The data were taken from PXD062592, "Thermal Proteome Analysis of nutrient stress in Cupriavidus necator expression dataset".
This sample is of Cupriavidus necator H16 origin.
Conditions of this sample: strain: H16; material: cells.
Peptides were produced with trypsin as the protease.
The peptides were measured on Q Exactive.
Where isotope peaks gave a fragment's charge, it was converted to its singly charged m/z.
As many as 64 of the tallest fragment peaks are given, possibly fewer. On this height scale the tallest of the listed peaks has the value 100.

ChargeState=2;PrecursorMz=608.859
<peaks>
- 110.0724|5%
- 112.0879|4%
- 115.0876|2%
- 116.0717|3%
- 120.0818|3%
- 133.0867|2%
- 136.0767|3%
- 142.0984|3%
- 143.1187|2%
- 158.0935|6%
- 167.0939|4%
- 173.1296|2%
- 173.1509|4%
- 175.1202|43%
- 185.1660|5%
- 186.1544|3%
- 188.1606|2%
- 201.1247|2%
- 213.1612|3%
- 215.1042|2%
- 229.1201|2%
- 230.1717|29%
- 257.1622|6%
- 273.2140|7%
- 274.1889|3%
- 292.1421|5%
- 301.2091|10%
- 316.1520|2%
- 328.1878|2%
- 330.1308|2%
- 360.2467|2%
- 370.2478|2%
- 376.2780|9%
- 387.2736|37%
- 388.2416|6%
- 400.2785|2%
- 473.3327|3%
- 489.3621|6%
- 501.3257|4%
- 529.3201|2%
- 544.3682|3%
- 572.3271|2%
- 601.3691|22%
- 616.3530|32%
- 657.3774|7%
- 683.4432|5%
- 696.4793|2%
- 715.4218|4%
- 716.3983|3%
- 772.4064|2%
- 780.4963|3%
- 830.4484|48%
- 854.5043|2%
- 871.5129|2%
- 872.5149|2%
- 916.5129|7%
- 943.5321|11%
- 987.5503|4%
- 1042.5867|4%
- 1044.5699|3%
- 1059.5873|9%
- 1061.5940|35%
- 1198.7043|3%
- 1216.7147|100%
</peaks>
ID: [+229.1629]-ASLDVDLVR - confident, 99%
Modified residues: a TMT 6/10/11-plex tag on the N-terminus
Theoretical neutral mass: 1215.7026 Da
Intensity explained: 74%
From protein: Inositol-1-monophosphatase (suhB, Q0KCB6)
Location: 22-30
Species: Cupriavidus necator
Order not fixed by the main ion series: none
Peaks accounted for:
mz,ion
112.0879,Imm-R-NH3
158.0935,y1-NH3
173.1296,int(SL-CO)
175.1202,y1
185.1660,int(LV-CO)
201.1247,int(SL)
213.1612,int(LV)
215.1042,int(DV)
229.1201,int(LD)
230.1717,intact tag
257.1622,y2-NH3
273.2140,a1
274.1889,y2
301.2091,b1
316.1520,int(SLD)
328.1878,int(LDV)
330.1308,int(DVD)
360.2467,a2
370.2478,y3-NH3
387.2736,y3
388.2416,b2
473.3327,a3
501.3257,b3
601.3691,y5
616.3530,b4
715.4218,b5
716.3983,y6
830.4484,b6
916.5129,y8
943.5321,b7
1216.7147,precursor